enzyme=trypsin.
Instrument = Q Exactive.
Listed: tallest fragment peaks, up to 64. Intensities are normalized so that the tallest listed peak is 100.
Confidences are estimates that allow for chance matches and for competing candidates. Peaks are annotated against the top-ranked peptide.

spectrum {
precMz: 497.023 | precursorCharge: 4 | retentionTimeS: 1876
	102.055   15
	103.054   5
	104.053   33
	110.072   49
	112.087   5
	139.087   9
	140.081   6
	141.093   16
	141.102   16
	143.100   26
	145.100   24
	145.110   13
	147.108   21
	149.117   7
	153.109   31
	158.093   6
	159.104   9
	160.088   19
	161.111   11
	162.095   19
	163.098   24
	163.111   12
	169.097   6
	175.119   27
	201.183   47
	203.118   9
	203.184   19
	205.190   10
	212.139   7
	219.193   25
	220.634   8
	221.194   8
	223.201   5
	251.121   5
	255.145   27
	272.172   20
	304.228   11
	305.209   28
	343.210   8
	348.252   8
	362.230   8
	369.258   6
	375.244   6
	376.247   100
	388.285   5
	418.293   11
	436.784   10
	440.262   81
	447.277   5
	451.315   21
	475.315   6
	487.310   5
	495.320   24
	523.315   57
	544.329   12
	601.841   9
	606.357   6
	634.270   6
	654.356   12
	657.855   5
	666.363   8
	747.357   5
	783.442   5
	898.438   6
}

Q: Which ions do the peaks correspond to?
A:
m/z 175.119: y1 +R
m/z 272.172: y2 +P
m/z 343.210: y3 +A
m/z 440.262: y4 +P
m/z 220.634: y4++
m/z 436.784: y5++ +K(itraq8)
m/z 487.310: y6++ +T
m/z 544.329: y7++ +N
m/z 601.841: y8++ +D
m/z 666.363: y9++ +E
m/z 376.247: b1 +(itraq8)-A
m/z 523.315: b2 +F
m/z 654.356: b3 +M
m/z 898.438: b5 +ED
m/z 158.093: y1-NH3
m/z 255.145: y2-NH3
m/z 657.855: y9-NH3++
m/z 348.252: a1
m/z 495.320: a2
m/z 141.102: internal PA-CO
m/z 169.097: internal PA
m/z 102.055: E immonium
m/z 104.053: M immonium
m/z 112.087: R-NH3 immonium

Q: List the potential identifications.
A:
#1 (itraq8)-AFMEDNTK(itraq8)PAPR - 99%

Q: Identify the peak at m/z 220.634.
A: Assignment for m/z 220.634: y4++, i.e. the last 4 residues (PAPR), charge 2+.